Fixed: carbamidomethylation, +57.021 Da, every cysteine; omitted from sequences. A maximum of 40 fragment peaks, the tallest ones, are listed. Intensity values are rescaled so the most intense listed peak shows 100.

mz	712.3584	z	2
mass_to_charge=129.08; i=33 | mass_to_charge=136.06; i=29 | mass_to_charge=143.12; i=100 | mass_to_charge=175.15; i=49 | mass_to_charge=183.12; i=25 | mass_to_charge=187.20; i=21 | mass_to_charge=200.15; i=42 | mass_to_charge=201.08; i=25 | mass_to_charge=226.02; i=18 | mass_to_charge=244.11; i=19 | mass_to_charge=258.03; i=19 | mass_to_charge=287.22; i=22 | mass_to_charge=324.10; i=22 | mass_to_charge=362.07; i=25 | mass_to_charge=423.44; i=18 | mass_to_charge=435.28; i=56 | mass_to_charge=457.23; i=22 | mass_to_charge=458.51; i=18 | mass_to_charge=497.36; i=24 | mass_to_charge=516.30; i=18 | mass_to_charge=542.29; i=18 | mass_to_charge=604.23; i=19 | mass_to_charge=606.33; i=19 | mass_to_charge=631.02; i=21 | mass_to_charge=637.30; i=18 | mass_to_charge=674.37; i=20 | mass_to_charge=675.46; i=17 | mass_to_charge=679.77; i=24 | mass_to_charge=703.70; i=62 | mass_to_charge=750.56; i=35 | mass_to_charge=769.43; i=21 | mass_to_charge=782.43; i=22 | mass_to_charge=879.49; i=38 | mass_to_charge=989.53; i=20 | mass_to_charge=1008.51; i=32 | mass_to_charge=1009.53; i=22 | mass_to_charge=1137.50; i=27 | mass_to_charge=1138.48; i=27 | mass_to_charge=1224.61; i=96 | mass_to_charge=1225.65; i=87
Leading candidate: GK(me)SEEELSDLFR, probability 90%
PTMs: methylation on K2
Elemental formula: C61H98N16O23
Monoisotopic mass: 1422.6991 Da
Precursor mass error: +2.2 ppm
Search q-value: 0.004
From protein: Troponin C, slow skeletal and cardiac muscles (TNNC1, P63316)
Location: 91-102
Species: Homo sapiens
Observed mass: 1422.702 Da
Order not fixed by the main ion series: G1-K2, S8-D9, L10-F11
Annotation: 175.15 -> y1; 435.28 -> y3; 637.30 -> y5; 750.56 -> y6; 879.49 -> y7; 1008.51 -> y8; 1137.50 -> y9; 1224.61 -> y10; 200.15 -> b2; 287.22 -> b3; 674.37 -> b6; 989.53 -> b9; 183.12 -> b2-NH3; 769.43 -> b7-H2O; 703.70 -> parent-H2O++; 1009.53 -> y8 isotope; 1225.65 -> y10 isotope

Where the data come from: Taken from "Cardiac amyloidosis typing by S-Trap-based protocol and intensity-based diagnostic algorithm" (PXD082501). Source species: Homo sapiens. Proteins were subjected to digestion with trypsin. The measurements used Orbitrap Fusion as the mass spectrometer and HCD for fragmentation. Expect fragment mass errors of up to 0.5 m/z.